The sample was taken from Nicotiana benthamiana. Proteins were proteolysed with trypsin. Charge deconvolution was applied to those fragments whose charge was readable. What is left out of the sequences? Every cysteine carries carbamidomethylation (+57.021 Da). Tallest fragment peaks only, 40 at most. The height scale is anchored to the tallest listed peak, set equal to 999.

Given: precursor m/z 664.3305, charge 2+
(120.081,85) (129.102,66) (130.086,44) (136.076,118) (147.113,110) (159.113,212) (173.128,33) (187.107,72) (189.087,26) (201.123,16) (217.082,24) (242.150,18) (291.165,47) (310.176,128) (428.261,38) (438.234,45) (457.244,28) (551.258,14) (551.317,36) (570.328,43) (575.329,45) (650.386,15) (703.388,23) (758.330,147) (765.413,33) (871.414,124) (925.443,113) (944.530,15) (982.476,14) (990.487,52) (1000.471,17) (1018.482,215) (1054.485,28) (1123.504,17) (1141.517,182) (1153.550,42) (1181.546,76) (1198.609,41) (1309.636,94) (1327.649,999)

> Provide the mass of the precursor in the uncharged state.
From (m/z − 1.00728) × 2 we get 1326.646 Da.

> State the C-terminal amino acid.
K, that is, lysine.

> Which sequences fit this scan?
EREVEDLFYK - 0.99

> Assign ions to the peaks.
120.081 (F immonium) | 129.102 (y1-H2O) | 130.086 (y1-NH3) | 136.076 (Y immonium) | 147.113 (y1) | 310.176 (y2) | 457.244 (y3) | 570.328 (y4) | 758.330 (b6) | 871.414 (b7) | 990.487 (a8) | 1000.471 (b8-H2O) | 1018.482 (b8) | 1153.550 (a9) | 1181.546 (b9) | 1198.609 (y9) | 1327.649 (p)

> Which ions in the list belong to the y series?
y1, y2, y3, y4 and y9.

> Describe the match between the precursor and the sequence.
Expected m/z 664.3301; deviation +0.7 ppm.

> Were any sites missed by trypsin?
1 missed, following R2.

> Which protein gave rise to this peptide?
Serine/arginine-rich splicing factor SR30 isoform X1 (LOC104222106, A0A1U7W305, Nicotiana sylvestris), residues 19 to 28; it is shared, with other genes numbering 7.